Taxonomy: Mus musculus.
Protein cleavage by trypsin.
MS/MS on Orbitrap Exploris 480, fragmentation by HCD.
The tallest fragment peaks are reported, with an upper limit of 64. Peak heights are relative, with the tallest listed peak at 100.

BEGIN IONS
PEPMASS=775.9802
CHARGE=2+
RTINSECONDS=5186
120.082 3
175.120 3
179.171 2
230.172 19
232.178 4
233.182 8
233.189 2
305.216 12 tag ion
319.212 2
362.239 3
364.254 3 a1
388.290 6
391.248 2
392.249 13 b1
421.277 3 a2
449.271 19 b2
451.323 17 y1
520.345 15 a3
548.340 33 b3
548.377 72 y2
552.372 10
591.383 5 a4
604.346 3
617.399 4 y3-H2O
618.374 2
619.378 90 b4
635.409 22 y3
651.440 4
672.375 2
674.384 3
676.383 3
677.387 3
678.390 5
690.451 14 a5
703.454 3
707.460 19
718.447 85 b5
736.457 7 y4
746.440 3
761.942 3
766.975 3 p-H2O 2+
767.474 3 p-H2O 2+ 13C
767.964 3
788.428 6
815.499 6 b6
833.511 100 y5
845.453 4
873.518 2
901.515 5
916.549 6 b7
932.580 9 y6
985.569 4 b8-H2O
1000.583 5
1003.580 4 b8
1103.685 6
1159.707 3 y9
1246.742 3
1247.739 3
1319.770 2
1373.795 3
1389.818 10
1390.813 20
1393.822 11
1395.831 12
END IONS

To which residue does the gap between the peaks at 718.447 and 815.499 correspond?
For a gap of 97.052, the match is proline (P), with residue mass 97.053.

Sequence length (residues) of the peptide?
10 amino acid residues.

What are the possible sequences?
1. (tmtpro)-SGVAVPTSPK(tmtpro) (99%)

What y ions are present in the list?
y1, y2, y3, y4, y5, y6 and y9.

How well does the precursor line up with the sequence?
The theoretical value, m/z 775.9735, yields a relative error of +8.6 ppm.

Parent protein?
Programmed cell death protein 4 (Pdcd4, Q61823), residues 87 to 96.

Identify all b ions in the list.
b1, b2, b3, b4, b5, b6, b7 and b8.